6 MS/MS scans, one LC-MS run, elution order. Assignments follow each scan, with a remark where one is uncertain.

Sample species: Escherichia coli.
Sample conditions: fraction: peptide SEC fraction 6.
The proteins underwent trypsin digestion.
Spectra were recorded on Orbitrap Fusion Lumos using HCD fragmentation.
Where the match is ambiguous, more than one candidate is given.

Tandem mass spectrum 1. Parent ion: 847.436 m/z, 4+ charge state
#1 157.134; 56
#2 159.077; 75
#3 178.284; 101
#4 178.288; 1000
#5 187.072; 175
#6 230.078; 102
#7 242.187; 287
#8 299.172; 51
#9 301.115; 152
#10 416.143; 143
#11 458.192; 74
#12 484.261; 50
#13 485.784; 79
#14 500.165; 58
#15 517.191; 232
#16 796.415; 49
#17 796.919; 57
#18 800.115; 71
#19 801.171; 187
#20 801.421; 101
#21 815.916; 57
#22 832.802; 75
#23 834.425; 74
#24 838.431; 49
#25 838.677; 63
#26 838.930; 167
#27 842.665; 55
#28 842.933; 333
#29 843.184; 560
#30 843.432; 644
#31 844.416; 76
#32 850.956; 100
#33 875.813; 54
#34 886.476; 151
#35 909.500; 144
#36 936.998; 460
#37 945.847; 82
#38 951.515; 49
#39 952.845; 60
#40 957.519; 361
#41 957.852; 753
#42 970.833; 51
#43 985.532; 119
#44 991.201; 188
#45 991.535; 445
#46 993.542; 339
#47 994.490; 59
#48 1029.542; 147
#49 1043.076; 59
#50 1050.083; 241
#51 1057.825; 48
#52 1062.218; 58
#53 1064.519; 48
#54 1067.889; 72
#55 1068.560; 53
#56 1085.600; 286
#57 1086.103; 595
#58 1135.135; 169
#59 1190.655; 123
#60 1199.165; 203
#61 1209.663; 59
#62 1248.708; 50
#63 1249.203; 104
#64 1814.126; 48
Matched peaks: y8(2+) = 484.261; y14(2+) = 850.956; y15(2+) +A = 886.476; y16(2+) +T = 936.998; y17(2+) +L = 993.542; y18(2+) +L = 1050.083; y19(2+) +A = 1085.600; y20(2+) +V = 1135.135; y21(2+) +Q = 1199.165; y22(2+) +V = 1248.708; y22(3+) = 832.802; y23(3+) +E = 875.813; y24(3+) +T = 909.500; y26(3+) +GS = 957.519; y27(3+) +T = 991.201; y28(3+) +D = 1029.542; b2 +DA = 187.072; b3 +N = 301.115; b4 +D = 416.143; b5 +T = 517.191; y10-H2O = 1190.655; b5-NH3 = 500.165; a2 = 159.077; precursor-H2O(4+) = 842.933; precursor-NH3(4+) = 843.184; ND internal = 230.078; QVA internal = 299.172; precursor-NH3(4+) 13C = 843.432; y26(3+) 13C = 957.852; y27(3+) 13C = 991.535; y19(2+) 13C = 1086.103; y22(2+) 13C = 1249.203
Possible sequences:
1) DANDTGSTEVQVALLTAQINHLQGHFAE[+14.0157]HKK: 0.70
2) DANDTGSTEVQVALLTAQINHLQGHFAEHK[+14.0157]K: 0.10
Precursor neutral mass: 3385.715 Da

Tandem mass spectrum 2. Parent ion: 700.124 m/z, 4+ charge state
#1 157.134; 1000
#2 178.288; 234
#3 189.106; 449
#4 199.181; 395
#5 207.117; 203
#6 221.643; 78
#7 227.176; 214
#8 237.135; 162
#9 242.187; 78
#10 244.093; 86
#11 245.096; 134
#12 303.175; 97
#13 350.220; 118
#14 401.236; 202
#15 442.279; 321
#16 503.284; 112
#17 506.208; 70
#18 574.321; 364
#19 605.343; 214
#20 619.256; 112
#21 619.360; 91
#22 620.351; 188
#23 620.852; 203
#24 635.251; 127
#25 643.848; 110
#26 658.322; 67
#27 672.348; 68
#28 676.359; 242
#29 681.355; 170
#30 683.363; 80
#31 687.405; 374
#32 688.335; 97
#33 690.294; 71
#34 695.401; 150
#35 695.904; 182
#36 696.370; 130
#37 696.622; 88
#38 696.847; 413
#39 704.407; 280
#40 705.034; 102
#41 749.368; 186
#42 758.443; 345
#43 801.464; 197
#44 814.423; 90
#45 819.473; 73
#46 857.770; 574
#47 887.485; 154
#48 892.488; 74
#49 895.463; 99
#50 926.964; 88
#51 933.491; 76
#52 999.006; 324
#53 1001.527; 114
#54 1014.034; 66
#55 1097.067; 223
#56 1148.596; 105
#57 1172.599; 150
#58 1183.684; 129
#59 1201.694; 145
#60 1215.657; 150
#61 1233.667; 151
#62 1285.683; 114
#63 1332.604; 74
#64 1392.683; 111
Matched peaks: y4 = 442.279; y4(2+) = 221.643; y5 +Y = 605.343; y5(2+) = 303.175; y6 +V = 704.407; y7 +P = 801.464; y7(2+) = 401.236; y11(2+) = 620.351; y21(3+) = 857.770; y22(3+) +I = 895.463; b2 +II = 227.176; b15(2+) = 933.491; b16(2+) +M = 999.006; b18(2+) +PV = 1097.067; a2 = 199.181; y11(2+) 13C = 620.852
Possible sequences:
1) IIME[+14.0157]YLDERFPHPPLMPVYPVAR: 0.15
2) IIMEYLDE[+14.0157]RFPHPPLMPVYPVAR: 0.15
3) IIMEYLDER[+14.0157]FPHPPLMPVYPVAR: 0.05
4) IIMEYLD[+14.0157]ERFPHPPLMPVYPVAR: 0.05
Precursor neutral mass: 2796.467 Da

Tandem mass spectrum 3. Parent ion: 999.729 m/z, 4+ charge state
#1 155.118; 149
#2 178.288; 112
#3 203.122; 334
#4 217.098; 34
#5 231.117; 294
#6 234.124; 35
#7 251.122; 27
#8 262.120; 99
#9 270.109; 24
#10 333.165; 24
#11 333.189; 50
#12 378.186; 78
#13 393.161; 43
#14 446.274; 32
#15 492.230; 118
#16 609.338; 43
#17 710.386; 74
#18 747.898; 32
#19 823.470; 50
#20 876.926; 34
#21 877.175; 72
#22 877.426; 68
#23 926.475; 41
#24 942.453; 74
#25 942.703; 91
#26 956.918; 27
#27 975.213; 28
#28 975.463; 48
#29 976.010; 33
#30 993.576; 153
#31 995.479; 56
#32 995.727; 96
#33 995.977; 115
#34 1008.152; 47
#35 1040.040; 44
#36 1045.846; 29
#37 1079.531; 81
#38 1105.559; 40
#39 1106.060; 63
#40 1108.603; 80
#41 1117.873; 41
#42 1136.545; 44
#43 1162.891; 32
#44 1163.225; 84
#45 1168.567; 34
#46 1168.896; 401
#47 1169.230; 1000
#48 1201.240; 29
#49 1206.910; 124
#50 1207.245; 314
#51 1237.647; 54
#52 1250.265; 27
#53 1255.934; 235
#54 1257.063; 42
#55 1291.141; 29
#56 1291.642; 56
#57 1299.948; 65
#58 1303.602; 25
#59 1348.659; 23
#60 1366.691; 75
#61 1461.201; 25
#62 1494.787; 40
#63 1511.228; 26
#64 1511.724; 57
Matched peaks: y3 +GTR = 333.189; y4 +I = 446.274; y5 +Y = 609.338; y6 +T = 710.386; y7 +L = 823.470; y9 +GL = 993.576; y10 +N[+0.9840] = 1108.603; y11 +E = 1237.647; y12 +E = 1366.691; y13 +K = 1494.787; y13(2+) = 747.898; y16(2+) +EEV = 926.475; y17(2+) +V = 976.010; y18(2+) +Q = 1040.040; y19(2+) +M = 1105.559; y22(2+) +GWQ = 1291.141; y23(2+) +D = 1348.659; y26(2+) +TSH = 1511.228; y30(3+) = 1136.545; y31(3+) +P = 1168.896; y32(3+) +N = 1206.910; y33(3+) +F = 1255.934; b2 +VM = 231.117; b3 +F = 378.186; b4 +N = 492.230; b9 = 975.463; a2 = 203.122; precursor-NH3(4+) = 995.479; FN-CO internal = 234.124; FN internal = 262.120; PGD internal = 270.109; MFN internal = 393.161; precursor-NH3(4+) 13C = 995.727; precursor-NH3(4+) 13C2 = 995.977; y19(2+) 13C = 1106.060; y31(3+) 13C = 1169.230; y32(3+) 13C = 1207.245; y22(2+) 13C = 1291.642; y26(2+) 13C = 1511.724
Possible sequences:
1) VMFNPGDTITSHDGWQMQVEEVKEEN[+0.9840]GLLTYIGTR: 0.99
Intensity explained: 78% | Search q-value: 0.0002 | From protein: RNA polymerase-associated protein RapA (rapA, P60241) | Protein positions: 53-87 | Organism: Escherichia coli | Precursor neutral mass: 3994.887 Da | Residues whose order the peaks leave open: V1-M2, G6-I9, T10-H12, G14-Q16, E20-V22, G27-L28, G33-R35

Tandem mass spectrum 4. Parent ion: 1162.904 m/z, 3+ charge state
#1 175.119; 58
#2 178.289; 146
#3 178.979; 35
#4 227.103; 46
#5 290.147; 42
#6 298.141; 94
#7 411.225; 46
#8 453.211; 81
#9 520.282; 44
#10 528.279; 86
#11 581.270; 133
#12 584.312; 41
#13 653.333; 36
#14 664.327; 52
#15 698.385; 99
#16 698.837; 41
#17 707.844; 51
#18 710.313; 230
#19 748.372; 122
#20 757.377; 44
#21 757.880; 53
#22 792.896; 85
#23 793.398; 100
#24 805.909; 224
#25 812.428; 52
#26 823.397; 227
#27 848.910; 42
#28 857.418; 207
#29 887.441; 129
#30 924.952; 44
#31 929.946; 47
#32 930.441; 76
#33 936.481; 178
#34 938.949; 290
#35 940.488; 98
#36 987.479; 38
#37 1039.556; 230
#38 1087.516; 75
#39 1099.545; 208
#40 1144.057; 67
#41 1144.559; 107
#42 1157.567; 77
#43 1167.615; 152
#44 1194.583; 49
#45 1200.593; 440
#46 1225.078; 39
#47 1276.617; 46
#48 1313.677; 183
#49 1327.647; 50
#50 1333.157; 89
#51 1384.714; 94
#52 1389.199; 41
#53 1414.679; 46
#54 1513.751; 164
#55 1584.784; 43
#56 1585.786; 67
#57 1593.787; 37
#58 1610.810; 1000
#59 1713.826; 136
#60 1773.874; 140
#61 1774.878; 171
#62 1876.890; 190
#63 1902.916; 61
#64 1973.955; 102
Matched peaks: y1 +R = 175.119; y2 +D = 290.147; y3 +Y = 453.211; y4 +Q = 581.270; y5 +E = 710.313; y6 +L = 823.397; y7 +L = 936.481; y8 +Y = 1099.545; y9 +T = 1200.593; y10 +I = 1313.677; y11 +A = 1384.714; y13 +PE = 1610.810; y13(2+) = 805.909; y14 +Y = 1773.874; y14(2+) = 887.441; y15 +E = 1902.916; b4 = 528.279; b6 +GI = 698.385; b7 +N = 812.428; b8 +Q = 940.488; b9 +V = 1039.556; b9(2+) = 520.282; b10 +Q = 1167.615; b10(2+) = 584.312; b11 +C[+57.0215] = 1327.647; b11(2+) = 664.327; b12 +S = 1414.679; b12(2+) = 707.844; b13 +V = 1513.751; b13(2+) = 757.377; b14 +A = 1584.784; b14(2+) = 792.896; b15 +E = 1713.826; b15(2+) = 857.418; b16 +Y = 1876.890; b16(2+) = 938.949; b17 +P = 1973.955; b17(2+) = 987.479; b19(2+) +EA = 1087.516; b20(2+) +I = 1144.057; b21(2+) +T = 1194.583; b24(2+) +YLL = 1389.199; y13-NH3 = 1593.787; b12-H2O(2+) = 698.837; b13-H2O(2+) = 748.372; b15-NH3(2+) = 848.910; b16-H2O(2+) = 929.946; b16-NH3(2+) = 930.441; PE internal = 227.103; PEA internal = 298.141; PEAI internal = 411.225; b13(2+) 13C = 757.880; b14(2+) 13C = 793.398; b20(2+) 13C = 1144.559; b14 13C = 1585.786; y14 13C = 1774.878
Possible sequences:
1) RIE[+14.0157]DGINQVQC[+57.0215]SVAEYPEAITYLLEQYDR: 0.45
2) R[+14.0157]IEDGINQVQC[+57.0215]SVAEYPEAITYLLEQYDR: 0.20
3) RIED[+14.0157]GINQVQC[+57.0215]SVAEYPEAITYLLEQYDR: 0.20
From protein: RNA polymerase sigma factor RpoD (rpoD, P00579) | Protein positions: 122-150 | Organism: Escherichia coli | Precursor neutral mass: 3485.690 Da

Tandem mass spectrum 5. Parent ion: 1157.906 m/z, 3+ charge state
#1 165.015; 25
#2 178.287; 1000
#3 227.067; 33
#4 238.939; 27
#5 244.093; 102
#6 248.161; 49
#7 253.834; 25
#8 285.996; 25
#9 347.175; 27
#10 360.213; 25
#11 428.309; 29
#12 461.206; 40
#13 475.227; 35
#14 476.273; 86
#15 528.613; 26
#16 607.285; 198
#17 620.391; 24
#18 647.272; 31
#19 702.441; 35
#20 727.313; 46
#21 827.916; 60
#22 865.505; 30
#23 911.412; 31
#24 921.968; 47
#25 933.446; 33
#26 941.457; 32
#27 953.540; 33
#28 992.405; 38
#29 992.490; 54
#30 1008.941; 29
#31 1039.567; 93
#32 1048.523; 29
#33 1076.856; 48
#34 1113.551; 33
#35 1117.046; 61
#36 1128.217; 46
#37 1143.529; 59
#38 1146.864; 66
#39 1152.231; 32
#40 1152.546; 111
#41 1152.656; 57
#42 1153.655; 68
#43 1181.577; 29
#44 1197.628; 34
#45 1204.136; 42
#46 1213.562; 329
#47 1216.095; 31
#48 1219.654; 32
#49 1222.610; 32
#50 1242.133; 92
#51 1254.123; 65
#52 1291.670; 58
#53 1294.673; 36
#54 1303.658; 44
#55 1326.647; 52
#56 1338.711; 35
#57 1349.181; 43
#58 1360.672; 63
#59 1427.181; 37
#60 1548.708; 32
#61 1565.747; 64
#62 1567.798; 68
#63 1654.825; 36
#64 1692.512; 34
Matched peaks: y2 +TK = 248.161; y4 +DI = 476.273; y6 +LI = 702.441; y7 +Y = 865.505; y9 +SS = 1039.567; y10 +L = 1152.656; y12 +GE = 1338.711; y14 +NN[+0.9840] = 1567.798; y17(2+) +TEW = 992.490; y21(2+) = 1216.095; y27(2+) = 1565.747; y16-NH3(2+) = 933.446; b9-NH3 = 911.412; b12-H2O = 1222.610; precursor-NH3(3+) = 1152.231; y10 13C = 1153.655
Possible sequences:
1) GGLNLTNEELAQTFTEWNN[+0.9840]GELSSYLIDITK: 0.70
2) GGLNLTNEELAQTFTEWN[+0.9840]NGELSSYLIDITK: 0.15
From protein: 6-phosphogluconate dehydrogenase, decarboxylating (gnd, P00350) | Protein positions: 206-236 | Organism: Escherichia coli | Precursor neutral mass: 3470.696 Da

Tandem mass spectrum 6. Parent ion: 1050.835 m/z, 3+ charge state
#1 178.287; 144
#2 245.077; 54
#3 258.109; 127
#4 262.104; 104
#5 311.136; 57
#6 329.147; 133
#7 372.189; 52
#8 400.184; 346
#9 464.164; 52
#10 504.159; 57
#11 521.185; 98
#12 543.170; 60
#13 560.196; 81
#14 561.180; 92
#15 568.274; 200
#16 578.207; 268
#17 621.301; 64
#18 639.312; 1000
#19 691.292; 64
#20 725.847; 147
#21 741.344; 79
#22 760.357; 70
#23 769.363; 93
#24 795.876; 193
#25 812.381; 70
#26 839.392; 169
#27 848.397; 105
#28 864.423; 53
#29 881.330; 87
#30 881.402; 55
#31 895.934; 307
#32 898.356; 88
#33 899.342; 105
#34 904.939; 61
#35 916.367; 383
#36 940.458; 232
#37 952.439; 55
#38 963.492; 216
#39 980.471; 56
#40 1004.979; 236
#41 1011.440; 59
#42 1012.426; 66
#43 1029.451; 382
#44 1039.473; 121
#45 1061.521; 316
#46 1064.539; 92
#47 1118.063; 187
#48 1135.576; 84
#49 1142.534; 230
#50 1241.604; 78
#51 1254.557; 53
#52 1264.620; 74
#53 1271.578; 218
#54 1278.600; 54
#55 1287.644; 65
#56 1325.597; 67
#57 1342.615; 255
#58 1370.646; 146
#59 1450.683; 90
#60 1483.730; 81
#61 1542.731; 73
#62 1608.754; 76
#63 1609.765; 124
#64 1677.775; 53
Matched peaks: y2 +NE = 262.104; y4 +SD = 464.164; y5 +G = 521.185; y6 +G = 578.207; y7 +L = 691.292; y10 +N[-17.0265]AG = 916.367; y11 +L = 1029.451; y12 +L = 1142.534; y13 +E = 1271.578; y14 +A = 1342.615; y16 +SL = 1542.731; b4 = 329.147; b5 +A = 400.184; b7 +PA = 568.274; b8 +A = 639.312; b10 +PQ = 864.423; b11 +V = 963.492; b12 +T = 1064.539; b13 +A = 1135.576; b14 +E = 1264.620; b16 +DA = 1450.683; b18 +SA = 1608.754; y2-NH3 = 245.077; y5-NH3 = 504.159; y6-H2O = 560.196; y6-NH3 = 561.180; y10-H2O = 898.356; y10-NH3 = 899.342; y11-H2O = 1011.440; y11-NH3 = 1012.426; y13-NH3 = 1254.557; y14-NH3 = 1325.597; b4-H2O = 311.136; b8-H2O = 621.301; b19-H2O = 1677.775; a5 = 372.189; AGE internal = 258.109; b18 13C = 1609.765
Possible sequences:
1) AAGEAPAAPQVTAEDASASLAELLN[-17.0265]AGLGGSDNE: 0.70
Precursor neutral mass: 3149.483 Da